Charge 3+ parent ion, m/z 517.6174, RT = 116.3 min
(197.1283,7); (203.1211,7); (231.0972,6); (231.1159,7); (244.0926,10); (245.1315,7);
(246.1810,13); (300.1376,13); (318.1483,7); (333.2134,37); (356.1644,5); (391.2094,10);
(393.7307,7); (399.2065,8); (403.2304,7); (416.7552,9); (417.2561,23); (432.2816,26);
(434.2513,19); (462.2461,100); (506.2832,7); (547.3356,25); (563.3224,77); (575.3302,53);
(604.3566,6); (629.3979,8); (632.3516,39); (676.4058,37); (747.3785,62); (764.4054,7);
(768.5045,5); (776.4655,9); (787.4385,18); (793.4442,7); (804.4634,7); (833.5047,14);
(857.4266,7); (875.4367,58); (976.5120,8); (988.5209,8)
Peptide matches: {"RYAALGDQIMVSVK": 0.99}
Modified residues: none; Elemental formula: C68H115N19O20S; Monoisotopic mass: 1549.8286 Da; Bond coverage: 10 of 13
Peak assignments:
| m/z | ion |
|---|---|
| 462.2461 | b4 |
| 563.3224 | y5 |
| 747.3785 | b7 |
| 875.4367 | b8 |
| 575.3302 | b5 |
| 632.3516 | b6 |
| 333.2134 | y3 |
| 676.4058 | y6 |
| 432.2816 | y4 |
| 547.3356 | a5 |
| 434.2513 | a4 |
| 787.4385 | y7-NH3 |
| 300.1376 | internal MVS-H2O |
| 246.1810 | y2 |
| 391.2094 | b3 |
| 244.0926 | internal DQ |
| 976.5120 | y9 |
| 988.5209 | b9 |
| 393.7307 | y7-H2O^2 |
| 203.1211 | internal MV-CO |
| 245.1315 | internal IM |
| 318.1483 | internal MVS |
| 804.4634 | y7 |
| 857.4266 | b8-H2O |
| 231.1159 | internal MV |
| 604.3566 | a6 |

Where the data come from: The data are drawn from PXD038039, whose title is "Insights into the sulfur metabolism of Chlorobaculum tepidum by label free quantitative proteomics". Species sampled: Chlorobaculum tepidum TLS. Sample conditions: material: whole cell lysate; time: 20 hours post incubation. Proteolytic enzyme: trypsin. Fragmentation mode: HCD.